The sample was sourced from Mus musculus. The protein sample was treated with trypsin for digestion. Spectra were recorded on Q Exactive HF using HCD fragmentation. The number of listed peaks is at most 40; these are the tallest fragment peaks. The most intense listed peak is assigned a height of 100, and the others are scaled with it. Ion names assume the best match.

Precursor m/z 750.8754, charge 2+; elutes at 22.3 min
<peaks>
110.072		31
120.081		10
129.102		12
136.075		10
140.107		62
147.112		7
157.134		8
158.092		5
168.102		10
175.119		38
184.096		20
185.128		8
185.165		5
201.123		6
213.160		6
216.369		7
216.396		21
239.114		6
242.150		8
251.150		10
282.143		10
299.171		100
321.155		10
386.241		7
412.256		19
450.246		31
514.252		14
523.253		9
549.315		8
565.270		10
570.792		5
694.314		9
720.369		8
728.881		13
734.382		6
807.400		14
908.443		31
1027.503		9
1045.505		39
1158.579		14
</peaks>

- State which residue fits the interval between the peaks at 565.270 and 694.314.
  The interval measures 129.044 and matches glutamate (E), residue mass 129.043.

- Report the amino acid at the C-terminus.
  Arginine, i.e. R.

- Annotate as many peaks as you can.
  immonium H (110.072), immonium F (120.081), y(1)-NH3+ (158.092), y(1)+ (175.119), internal-HT (239.114), internal-IH (251.150), y(3)+ (450.246), y(8)-H2O++ (514.252), y(8)++ (523.253), y(4)+ (565.270), y(9)-H2O++ (570.792), y(5)+ (694.314), y(6)+ (807.400), y(7)+ (908.443), y(8)-H2O+ (1027.503), y(8)+ (1045.505), y(9)+ (1158.579)

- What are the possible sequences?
  NK[Succinyl]IHTLEDFQR - 0.99

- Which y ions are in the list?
  y1, y3, y4, y5, y6, y7, y8 and y9.

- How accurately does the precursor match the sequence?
  Calc. m/z 750.8757, error -0.4 ppm.